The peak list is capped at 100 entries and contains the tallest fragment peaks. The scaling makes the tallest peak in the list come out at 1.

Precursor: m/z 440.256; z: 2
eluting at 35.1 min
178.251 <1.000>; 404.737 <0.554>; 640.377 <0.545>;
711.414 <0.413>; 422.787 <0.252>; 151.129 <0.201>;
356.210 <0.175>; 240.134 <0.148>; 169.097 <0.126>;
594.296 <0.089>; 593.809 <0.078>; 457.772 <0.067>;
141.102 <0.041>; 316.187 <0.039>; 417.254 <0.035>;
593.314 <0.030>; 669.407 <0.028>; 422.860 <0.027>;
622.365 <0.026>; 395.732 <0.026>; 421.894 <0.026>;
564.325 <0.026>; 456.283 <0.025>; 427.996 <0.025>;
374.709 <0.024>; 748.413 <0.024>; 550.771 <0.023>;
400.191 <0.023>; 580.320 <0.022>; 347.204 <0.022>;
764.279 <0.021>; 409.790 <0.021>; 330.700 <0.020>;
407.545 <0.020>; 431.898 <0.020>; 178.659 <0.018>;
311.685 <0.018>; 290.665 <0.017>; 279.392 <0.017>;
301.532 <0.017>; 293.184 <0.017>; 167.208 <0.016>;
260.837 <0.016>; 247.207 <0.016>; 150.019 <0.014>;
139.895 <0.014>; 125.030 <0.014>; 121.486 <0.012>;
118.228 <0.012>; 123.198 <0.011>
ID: APASRPPAL
Certainty: near certain
Elemental formula: C39H66N12O11; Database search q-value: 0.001; Protein's organism: Homo sapiens; Measured neutral mass: 878.497 Da; Residues the ladder does not order: S4-P6, P7-A8
Fragment assignments:
640.377  y6
711.414  y7
356.210  y7²⁺
404.737  y8²⁺
169.097  b2
240.134  b3
580.320  b6
290.665  b6²⁺
748.413  b8
374.709  b8²⁺
622.365  y6-H2O
311.685  y6-H2O²⁺
347.204  y7-H2O²⁺
395.732  y8-H2O²⁺
141.102  a2

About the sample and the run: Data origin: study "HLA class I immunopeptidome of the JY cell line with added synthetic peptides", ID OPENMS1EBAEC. Derived from Homo sapiens. Sample details: strain: JY cell line. Take into account that no protease digestion was applied to these peptides. Fragmentation by CID.